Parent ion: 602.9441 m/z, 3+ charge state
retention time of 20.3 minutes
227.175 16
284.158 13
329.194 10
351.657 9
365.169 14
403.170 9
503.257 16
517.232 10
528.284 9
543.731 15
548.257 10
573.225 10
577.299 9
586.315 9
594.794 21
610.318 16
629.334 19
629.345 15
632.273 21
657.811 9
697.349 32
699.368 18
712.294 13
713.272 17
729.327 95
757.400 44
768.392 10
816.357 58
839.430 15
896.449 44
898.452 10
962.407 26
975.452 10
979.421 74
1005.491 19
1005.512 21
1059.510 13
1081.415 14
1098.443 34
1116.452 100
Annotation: 610.318 = y5, 697.349 = y6, 768.392 = y7, 839.430 = y8, 896.449 = y9, 1059.510 = y10, 657.811 = y13-NH3 2+, 573.225 = b6-NH3
Ranked matches: {"TESSANASYGAASQTSFK": "90%"}
Monoisotopic mass: 1805.8068 Da | Cleavages seen: 6 of 17 | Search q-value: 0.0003 | Protein match: TonB-dependent outer membrane receptor (CCNA_01738, A0A0H3C848) | Position in protein: 358-375 | Organism: Caulobacter vibrioides
Probable co-eluting peptide: LIYSPNDNNR, 2+, precursor 603.30. Ions: 227.175 = b2, 632.273 = y5, 729.327 = y6, 816.357 = y7, 979.421 = y8

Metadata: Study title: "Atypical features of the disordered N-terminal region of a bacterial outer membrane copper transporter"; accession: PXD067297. Sample species: Caulobacter vibrioides NA1000. Sample details: strain: NA1000; medium: PYE. Protease used: trypsin. Instrument of acquisition: timsTOF Pro.